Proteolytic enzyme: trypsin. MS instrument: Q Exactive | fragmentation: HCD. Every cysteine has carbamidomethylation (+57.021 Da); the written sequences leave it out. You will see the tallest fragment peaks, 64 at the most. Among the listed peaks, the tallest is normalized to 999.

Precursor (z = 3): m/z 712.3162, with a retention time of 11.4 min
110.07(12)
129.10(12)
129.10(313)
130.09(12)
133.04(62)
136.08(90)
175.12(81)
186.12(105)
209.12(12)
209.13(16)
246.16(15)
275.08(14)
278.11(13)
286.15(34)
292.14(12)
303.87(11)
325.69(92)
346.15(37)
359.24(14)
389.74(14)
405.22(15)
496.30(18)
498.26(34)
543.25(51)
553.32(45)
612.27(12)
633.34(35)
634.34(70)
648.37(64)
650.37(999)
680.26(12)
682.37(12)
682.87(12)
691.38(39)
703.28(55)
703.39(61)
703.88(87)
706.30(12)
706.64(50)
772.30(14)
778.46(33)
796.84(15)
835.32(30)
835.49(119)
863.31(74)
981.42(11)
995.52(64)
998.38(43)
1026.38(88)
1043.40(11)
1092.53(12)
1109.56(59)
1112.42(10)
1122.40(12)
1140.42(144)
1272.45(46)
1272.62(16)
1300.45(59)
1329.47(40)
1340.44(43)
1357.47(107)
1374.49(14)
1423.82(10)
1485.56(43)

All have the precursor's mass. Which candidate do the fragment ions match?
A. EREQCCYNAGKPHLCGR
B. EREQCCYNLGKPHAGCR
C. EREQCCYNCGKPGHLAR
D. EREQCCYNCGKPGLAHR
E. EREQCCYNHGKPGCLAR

C, peptide EREQCCYNCGKPGHLAR. In terms of matched b and y ions, the counts are 12 for A, 12 for B, 24 for C, 22 for D and 14 for E.

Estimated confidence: 0.99
Fragment matches:
175.12,y1
246.16,y2
359.24,y3
496.30,y4
553.32,y5
650.37,y6
325.69,y6++
778.46,y7
389.74,y7++
835.49,y8
995.52,y9
498.26,y9++
1109.56,y10
1272.62,y11
796.84,y13++
286.15,b2
543.25,b4
703.28,b5
863.31,b6
1026.38,b7
1140.42,b8
1300.45,b9
1357.47,b10
1485.56,b11
633.34,y6-NH3
1092.53,y10-NH3
1340.44,b10-NH3
835.32,a6
998.38,a7
1112.42,a8
1272.45,a9
1329.47,a10
706.30,p-H2O+++
706.64,p-NH3+++
186.12,internal GK
275.08,internal NC
278.11,internal YN
292.14,internal PGH
346.15,internal CGK
405.22,internal PGHL
110.07,Imm-H
133.04,Imm-C(cam)
136.08,Imm-Y